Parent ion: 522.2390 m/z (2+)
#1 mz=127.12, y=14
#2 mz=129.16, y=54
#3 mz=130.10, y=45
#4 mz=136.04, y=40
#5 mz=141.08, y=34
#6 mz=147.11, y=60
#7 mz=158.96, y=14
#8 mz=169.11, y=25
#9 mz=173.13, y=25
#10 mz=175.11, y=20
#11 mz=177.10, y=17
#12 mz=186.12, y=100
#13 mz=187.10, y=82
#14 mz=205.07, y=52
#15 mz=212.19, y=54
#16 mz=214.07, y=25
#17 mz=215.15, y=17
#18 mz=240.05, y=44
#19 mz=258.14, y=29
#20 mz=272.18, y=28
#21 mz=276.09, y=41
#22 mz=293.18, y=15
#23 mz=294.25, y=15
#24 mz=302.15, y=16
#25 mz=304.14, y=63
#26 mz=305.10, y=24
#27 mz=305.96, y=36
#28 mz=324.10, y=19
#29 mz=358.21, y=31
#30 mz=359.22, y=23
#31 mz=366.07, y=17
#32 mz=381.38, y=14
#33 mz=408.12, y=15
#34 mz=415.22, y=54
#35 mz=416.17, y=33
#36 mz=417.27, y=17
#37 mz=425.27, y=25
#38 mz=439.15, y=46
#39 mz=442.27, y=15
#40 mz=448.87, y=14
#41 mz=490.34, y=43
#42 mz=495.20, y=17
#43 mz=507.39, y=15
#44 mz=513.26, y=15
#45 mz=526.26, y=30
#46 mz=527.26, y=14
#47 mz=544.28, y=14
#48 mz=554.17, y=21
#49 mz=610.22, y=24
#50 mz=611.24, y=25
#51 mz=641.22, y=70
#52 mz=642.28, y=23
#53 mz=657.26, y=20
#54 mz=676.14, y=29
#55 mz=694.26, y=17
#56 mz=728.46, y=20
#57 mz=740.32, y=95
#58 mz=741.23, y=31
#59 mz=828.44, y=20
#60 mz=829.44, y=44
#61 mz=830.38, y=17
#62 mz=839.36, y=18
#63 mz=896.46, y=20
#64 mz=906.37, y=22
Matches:
1. M(ox)GVVSDYEK | near certain, 99%
Chemical formula: C44H70N10O17S
Theoretical neutral mass: 1042.4641 Da
Protein match: Ubiquitin-like modifier-activating enzyme 5 (Uba5, Q5M7A4)
Neutral mass: 1042.463 Da
Identified fragments: y1 at 147.11; y3 at 439.15; y4 at 554.17; y5 at 641.22; y6 at 740.32; y7 at 839.36; y8 at 896.46; y8²⁺ at 448.87; b2 at 205.07; b3 at 304.14; b5 at 490.34; y1-H2O at 129.16; y2-H2O at 258.14; a2 at 177.10; a3 or y2 at 276.09; parent-H2O²⁺ at 513.26; immonium Y at 136.04; y5 M+1 at 642.28; y6 M+1 at 741.23

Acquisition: The material is from Rattus norvegicus. Conditions of this sample: strain: Sprague Dawley; material: ventral tegmental area tissue; extract: RIPA lysate, SDS-PAGE in-gel trypsin digest. The peptides were measured on Orbitrap Fusion Lumos. Fragment masses are of low resolution, good to about 0.5 m/z.